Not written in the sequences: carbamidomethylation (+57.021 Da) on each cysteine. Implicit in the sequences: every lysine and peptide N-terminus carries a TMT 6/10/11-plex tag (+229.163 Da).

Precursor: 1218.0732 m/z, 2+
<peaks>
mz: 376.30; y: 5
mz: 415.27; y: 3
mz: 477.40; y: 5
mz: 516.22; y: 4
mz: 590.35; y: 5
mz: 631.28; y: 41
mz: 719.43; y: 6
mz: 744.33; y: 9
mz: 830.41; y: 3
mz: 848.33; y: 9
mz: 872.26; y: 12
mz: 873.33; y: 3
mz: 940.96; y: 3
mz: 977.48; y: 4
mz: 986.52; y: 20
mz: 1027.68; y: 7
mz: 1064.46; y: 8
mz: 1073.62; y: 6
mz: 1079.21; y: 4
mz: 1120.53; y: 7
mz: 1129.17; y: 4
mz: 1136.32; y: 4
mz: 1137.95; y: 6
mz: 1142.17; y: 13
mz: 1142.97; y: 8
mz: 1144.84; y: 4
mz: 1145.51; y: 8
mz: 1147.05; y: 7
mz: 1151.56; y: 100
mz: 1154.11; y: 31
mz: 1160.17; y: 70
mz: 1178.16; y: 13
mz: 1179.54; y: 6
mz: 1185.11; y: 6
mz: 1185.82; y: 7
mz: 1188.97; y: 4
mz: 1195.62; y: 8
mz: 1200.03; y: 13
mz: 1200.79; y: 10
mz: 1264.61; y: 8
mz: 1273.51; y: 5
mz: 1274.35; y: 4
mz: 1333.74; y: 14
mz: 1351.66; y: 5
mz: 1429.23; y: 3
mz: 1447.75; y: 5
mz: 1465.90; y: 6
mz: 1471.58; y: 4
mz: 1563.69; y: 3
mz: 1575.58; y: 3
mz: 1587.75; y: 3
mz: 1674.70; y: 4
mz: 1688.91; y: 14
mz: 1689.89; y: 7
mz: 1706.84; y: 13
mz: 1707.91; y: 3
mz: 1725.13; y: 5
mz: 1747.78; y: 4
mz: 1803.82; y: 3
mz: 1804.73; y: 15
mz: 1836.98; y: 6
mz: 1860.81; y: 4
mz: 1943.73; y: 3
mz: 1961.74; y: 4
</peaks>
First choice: NATDLQNSS(ph)MSEEELTK, 95%
Calculated mass: 2434.1340 Da
Precursor mass error: -0.9 ppm
Backbone bonds with an ion: 15 of 16
From protein: Peroxisomal biogenesis factor 19 (PEX19, P40855)
Location: 139-155
Fragment annotation:
631.28	b_4
986.52	b_7
1804.73	y_13
1706.84	y_13-H3PO4
872.26	b_6
744.33	b_5
848.33	y_5
1195.62	y_8
1064.46	y_7
1264.61	y_9-H3PO4
719.43	y_4
1073.62	b_8
1351.66	y_10-H3PO4
590.35	y_3
477.40	y_2
1273.51	b_10-H3PO4
376.30	y_1
1674.70	y_12-NH3
1274.35	b_10-H3PO4 isotope
516.22	b_3
977.48	y_6
1961.74	b_16-H3PO4
1860.81	b_15-H3PO4
1747.78	b_14-H3PO4
1563.69	y_11
415.27	b_2
1707.91	y_13-H3PO4 isotope
873.33	b_6 isotope
830.41	y_5-H2O
1587.75	b_12

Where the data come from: Biological source: Homo sapiens. Recorded for this sample: strain: HEK293T; material: cells; extract: phosphopeptide enrichment (Fe-NTA); fraction: 4. Digestion enzyme: trypsin. Instrument: Orbitrap Fusion Lumos, CID. Expect fragment mass errors of up to 0.5 m/z.